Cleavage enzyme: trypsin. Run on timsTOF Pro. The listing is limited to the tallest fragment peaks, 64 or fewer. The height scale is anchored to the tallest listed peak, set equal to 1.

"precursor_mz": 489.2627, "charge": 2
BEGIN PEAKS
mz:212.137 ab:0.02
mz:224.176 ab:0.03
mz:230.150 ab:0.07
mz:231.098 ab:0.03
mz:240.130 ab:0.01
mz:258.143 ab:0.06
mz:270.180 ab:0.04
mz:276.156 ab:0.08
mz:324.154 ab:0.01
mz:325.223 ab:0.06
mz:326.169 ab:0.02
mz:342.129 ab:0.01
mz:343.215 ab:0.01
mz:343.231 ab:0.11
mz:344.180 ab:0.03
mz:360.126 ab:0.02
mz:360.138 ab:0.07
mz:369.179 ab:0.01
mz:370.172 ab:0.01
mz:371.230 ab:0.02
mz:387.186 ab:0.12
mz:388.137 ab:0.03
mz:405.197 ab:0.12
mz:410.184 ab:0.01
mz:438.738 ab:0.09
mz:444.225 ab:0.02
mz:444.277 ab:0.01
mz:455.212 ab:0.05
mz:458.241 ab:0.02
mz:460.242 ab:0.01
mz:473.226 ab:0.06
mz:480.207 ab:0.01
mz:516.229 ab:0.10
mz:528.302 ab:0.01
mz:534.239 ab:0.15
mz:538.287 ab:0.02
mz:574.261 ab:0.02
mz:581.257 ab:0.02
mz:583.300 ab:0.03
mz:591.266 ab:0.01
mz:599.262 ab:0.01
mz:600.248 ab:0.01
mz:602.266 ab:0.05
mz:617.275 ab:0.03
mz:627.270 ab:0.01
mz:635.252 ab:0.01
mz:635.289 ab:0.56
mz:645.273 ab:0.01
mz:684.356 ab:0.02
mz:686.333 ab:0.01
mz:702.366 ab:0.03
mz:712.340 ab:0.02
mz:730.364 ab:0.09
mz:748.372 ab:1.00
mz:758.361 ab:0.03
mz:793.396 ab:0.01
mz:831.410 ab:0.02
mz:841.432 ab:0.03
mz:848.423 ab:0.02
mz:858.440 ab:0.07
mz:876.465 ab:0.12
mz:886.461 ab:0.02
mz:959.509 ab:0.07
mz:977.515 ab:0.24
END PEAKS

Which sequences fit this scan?
- TKLTEEEK (near certain, 99%)

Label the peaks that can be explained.
276.156 = y2; 405.197 = y3; 534.239 = y4; 635.289 = y5; 748.372 = y6; 876.465 = y7; 438.738 = y7^2; 230.150 = b2; 343.231 = b3; 444.277 = b4; 702.366 = b6; 831.410 = b7; 258.143 = y2-18; 387.186 = y3-18; 516.229 = y4-18; 617.275 = y5-18; 730.364 = y6-18; 212.137 = b2-18; 325.223 = b3-18; 684.356 = b6-18; 977.515 = parent; 231.098 = int. TE; 326.169 = int. LTE-18; 342.129 = int. TEE-18; 344.180 = int. LTE; 360.138 = int. TEE; 388.137 = int. EEE; 473.226 = int. LTEE